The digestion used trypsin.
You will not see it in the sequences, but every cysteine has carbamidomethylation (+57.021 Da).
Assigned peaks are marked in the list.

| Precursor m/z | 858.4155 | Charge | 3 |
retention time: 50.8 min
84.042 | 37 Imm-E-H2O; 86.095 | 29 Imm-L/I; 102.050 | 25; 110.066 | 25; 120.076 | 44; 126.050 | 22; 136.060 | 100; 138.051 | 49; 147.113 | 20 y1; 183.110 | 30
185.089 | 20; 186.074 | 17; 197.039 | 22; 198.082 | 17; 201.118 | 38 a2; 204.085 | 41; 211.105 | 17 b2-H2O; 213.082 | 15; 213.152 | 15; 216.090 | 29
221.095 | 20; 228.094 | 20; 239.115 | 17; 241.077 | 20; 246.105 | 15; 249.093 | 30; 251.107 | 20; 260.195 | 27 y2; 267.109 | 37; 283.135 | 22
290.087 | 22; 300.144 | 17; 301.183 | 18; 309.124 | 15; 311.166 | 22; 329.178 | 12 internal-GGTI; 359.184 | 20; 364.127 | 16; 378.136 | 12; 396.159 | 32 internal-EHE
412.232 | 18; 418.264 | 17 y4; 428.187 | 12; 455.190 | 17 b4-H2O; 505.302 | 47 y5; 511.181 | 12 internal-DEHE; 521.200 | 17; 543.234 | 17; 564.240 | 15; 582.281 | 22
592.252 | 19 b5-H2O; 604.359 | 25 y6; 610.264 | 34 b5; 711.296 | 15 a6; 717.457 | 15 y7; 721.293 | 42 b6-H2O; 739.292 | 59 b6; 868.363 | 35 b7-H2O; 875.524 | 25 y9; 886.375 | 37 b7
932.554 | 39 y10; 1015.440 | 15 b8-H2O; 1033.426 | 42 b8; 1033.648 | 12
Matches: {"EVDEHEFFYSQETGGTIVSSALK": 0.99}
Elemental formula: C114H169N27O41
Monoisotopic mass: 2572.1969 Da
Matched intensity: 43%
Cleavages seen: 12 of 22
Stretches of unproven order: E1-H5, Y9-T13, G15-T16, S20-A21